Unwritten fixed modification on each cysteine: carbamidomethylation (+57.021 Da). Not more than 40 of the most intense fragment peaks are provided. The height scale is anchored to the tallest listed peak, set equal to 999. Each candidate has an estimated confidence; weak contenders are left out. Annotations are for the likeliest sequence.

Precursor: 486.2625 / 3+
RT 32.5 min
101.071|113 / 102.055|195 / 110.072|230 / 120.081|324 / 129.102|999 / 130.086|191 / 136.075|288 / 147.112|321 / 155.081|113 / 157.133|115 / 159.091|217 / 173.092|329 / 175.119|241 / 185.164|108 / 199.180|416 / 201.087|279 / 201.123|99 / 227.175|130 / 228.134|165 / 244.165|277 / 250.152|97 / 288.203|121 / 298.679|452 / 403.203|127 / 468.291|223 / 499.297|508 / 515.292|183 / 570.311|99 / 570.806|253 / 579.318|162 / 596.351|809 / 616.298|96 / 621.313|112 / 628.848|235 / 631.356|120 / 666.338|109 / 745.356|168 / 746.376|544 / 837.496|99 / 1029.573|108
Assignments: {"y1+": 147.11, "y8+": 1029.57, "y8++": 515.29, "y9++": 579.32, "y10++": 628.85, "b2+": 201.09, "y1-H2O+": 129.10, "y1-NH3+": 130.09, "y9-H2O++": 570.31, "y9-NH3++": 570.81, "a2+": 173.09, "imm. Q": 101.07, "imm. E": 102.06}
Top hit: AEVQLENLRQEK
Confidence: high
Elemental formula: C61H105N19O22
Calculated monoisotopic mass: 1455.7682 Da
Neutral mass: 1455.766 Da
Order not fixed by the main ion series: A1-E2, L5-E11

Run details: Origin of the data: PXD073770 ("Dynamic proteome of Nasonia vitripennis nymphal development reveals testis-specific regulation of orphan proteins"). Species of origin: Nasonia vitripennis. The peptides come from proteins digested with trypsin. Mass spectrometer used: Q Exactive HF.